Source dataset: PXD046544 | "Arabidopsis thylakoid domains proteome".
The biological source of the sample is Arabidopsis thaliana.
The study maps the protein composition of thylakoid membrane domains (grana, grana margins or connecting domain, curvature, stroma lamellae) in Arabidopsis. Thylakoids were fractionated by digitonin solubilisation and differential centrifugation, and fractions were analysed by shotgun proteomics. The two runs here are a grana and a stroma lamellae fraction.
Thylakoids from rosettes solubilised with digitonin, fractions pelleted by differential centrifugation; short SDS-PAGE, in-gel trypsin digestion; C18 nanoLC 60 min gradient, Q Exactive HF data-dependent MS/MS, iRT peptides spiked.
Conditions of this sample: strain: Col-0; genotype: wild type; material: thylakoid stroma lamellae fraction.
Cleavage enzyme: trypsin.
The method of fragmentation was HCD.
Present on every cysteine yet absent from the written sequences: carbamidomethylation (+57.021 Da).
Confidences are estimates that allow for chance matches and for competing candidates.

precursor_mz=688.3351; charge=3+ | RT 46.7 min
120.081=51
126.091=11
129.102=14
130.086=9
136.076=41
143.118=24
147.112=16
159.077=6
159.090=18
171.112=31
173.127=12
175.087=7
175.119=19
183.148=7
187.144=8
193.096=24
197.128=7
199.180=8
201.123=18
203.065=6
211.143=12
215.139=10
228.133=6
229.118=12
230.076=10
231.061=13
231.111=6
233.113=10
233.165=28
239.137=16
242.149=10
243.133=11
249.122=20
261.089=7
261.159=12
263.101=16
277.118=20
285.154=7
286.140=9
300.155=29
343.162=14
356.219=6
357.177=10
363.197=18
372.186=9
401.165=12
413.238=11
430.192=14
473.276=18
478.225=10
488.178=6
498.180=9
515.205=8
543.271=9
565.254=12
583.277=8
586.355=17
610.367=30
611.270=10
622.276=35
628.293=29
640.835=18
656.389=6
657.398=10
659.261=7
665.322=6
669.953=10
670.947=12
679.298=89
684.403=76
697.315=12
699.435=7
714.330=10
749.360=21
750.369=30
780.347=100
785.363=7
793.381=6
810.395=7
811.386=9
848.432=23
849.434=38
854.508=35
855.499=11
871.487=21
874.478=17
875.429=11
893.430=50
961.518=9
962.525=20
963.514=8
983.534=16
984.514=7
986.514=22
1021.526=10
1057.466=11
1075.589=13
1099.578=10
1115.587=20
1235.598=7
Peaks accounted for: y_1 +R = 175.119 | y_3 +ST = 363.197 | y_4 +D = 478.225 | y_5 +S = 565.254 | y_6 +G = 622.276 | y_7 +G = 679.298 | y_8 +T = 780.347 | y_9 +L = 893.430 | y_12 +NDI = 1235.598 | b_2 +DD = 231.061 | b_4 +IG = 401.165 | b_5 +N = 515.205 | b_6 +I = 628.293 | b_10 = 1057.466 | y_9-18 = 875.429 | b_5-17 = 498.180 | b_6-17 = 611.270 | b_7-18 = 697.315 | b_8-18 = 810.395 | b_8-17 = 811.386 | a_2 = 203.065 | internal IGN = 285.154 | internal DIG = 286.140 | internal IND = 343.162 | internal GNIS = 372.186 | internal SIND = 430.192
Shortlist:
1. DDIGNISINDILTGGSDSTR: 99%
Matched intensity: 31%
Measured neutral mass: 2061.983 Da
Stretches of unproven order: I3-G4, S7-I8, N9-D10, S18-T19